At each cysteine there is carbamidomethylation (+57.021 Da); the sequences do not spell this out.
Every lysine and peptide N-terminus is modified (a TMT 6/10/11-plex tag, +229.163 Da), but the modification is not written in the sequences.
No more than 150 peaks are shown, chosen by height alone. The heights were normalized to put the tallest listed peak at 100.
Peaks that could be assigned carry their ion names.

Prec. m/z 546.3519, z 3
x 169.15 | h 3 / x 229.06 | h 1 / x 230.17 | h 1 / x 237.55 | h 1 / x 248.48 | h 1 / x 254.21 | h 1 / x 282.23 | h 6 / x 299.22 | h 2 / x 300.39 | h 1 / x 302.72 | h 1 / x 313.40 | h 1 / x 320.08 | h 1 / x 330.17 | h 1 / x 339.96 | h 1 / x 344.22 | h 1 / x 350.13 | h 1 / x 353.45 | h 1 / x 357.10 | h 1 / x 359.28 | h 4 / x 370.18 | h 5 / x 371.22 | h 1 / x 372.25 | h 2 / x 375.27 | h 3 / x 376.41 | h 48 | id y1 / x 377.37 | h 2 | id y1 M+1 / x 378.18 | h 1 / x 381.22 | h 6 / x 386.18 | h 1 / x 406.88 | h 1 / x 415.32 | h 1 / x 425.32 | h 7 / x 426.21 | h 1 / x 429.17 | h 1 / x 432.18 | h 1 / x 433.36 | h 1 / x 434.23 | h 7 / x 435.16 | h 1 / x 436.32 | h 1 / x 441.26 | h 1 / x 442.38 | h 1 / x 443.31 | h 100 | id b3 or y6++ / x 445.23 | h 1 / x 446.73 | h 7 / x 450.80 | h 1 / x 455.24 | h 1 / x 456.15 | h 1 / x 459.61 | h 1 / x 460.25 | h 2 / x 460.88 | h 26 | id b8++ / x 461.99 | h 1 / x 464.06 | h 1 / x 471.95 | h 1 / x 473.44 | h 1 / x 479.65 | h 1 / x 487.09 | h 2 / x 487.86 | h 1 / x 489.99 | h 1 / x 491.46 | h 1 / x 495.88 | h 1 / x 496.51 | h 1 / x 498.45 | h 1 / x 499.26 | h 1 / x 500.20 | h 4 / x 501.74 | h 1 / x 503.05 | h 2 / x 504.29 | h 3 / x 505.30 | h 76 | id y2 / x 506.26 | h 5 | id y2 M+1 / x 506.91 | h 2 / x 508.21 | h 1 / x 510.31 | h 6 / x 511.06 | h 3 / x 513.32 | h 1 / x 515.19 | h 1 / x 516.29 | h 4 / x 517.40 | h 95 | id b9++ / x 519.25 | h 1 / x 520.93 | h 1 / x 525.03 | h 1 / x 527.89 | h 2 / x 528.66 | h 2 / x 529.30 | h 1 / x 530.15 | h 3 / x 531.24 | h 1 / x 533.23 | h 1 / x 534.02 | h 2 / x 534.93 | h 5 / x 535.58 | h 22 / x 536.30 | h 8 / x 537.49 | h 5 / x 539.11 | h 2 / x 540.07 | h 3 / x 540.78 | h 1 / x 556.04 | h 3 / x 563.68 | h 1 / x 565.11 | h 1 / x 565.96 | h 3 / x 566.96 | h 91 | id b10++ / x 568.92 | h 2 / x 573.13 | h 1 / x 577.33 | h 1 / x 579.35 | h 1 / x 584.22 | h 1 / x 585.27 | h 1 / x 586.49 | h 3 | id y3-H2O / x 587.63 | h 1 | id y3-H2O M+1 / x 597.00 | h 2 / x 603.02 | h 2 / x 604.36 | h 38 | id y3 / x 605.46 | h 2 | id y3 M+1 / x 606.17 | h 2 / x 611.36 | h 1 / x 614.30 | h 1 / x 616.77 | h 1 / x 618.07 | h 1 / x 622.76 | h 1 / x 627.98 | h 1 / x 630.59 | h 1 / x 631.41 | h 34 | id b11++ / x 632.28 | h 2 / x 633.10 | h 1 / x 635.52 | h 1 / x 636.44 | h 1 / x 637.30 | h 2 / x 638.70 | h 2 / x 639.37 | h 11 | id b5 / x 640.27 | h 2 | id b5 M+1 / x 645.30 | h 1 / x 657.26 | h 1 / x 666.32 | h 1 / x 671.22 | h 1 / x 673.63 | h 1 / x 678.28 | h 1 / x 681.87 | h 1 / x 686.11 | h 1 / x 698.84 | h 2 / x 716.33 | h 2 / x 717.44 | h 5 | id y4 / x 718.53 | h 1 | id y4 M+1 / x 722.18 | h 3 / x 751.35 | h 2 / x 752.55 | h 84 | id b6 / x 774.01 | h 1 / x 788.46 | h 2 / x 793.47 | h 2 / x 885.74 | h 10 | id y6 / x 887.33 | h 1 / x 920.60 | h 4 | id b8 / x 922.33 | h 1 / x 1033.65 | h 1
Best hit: AAAPVIPALVEK
Probability correct: 0.99
Competing matches: none in contention
PTMs: only the fixed ones | Molecular formula: C71[13C]8H135N15[15N]2O19 | Bond coverage: 6 of 11 | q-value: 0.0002 | Organism: Paratrimastix pyriformis | Residues whose order the peaks leave open: A1-V5, P7-A8

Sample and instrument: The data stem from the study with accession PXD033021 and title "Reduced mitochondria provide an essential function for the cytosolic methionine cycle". The sample was sourced from Paratrimastix pyriformis. Experimental condition: material: cells; tmt channels: differential centrifugation subcellular fractions (LOPIT). The digest was prepared with trypsin. Run on Orbitrap Fusion, fragmented with CID. Expect fragment mass errors of up to 0.5 m/z.